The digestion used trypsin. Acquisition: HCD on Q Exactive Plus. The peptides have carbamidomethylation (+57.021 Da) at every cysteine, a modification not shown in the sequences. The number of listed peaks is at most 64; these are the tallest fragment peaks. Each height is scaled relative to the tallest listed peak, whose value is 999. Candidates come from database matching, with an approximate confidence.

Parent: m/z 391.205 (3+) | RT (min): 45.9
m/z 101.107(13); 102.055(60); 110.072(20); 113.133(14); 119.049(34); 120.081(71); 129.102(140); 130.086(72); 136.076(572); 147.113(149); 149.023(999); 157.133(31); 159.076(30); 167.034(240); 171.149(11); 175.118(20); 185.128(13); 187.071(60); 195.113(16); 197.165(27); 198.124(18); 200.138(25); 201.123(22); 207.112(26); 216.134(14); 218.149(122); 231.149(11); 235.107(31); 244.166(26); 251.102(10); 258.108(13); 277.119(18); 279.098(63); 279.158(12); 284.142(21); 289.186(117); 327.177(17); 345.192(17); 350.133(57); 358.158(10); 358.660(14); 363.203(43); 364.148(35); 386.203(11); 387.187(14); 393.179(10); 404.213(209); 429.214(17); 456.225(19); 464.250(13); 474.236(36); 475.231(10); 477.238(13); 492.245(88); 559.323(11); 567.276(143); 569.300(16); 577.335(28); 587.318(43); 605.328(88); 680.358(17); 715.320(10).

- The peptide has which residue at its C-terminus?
  It is lysine (K).

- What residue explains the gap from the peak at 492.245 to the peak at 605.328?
  The two peaks differ by 113.083; this matches leucine or isoleucine (L/I), residue mass 113.084.

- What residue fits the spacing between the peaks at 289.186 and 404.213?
  The step is 115.027; aspartate (D) has residue mass 115.027 and matches it.

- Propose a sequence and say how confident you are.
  {"KSFELYDAAK": 0.99}

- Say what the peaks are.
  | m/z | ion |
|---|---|
| 101.107 | a1 |
| 102.055 | immonium E |
| 120.081 | immonium F |
| 129.102 | y1-H2O |
| 130.086 | y1-NH3 |
| 136.076 | immonium Y |
| 147.113 | y1 |
| 159.076 | internal-DA-CO |
| 187.071 | internal-DA |
| 198.124 | b2-H2O |
| 200.138 | y2-H2O |
| 201.123 | y2-NH3 |
| 207.112 | internal-SF-CO |
| 216.134 | b2 |
| 218.149 | y2 |
| 235.107 | internal-SF |
| 251.102 | internal-YD-CO |
| 258.108 | internal-DAA |
| 277.119 | internal-FE |
| 279.098 | internal-YD |
| 284.142 | y5++ |
| 289.186 | y3 |
| 345.192 | b3-H2O |
| 350.133 | internal-YDA |
| 363.203 | b3 |
| 364.148 | internal-SFE |
| 386.203 | y4-H2O |
| 387.187 | y4-NH3 |
| 404.213 | y4 |
| 464.250 | a4 |
| 474.236 | b4-H2O |
| 492.245 | b4 |
| 567.276 | y5 |
| 577.335 | a5 |
| 587.318 | b5-H2O |
| 605.328 | b5 |
| 680.358 | y6 |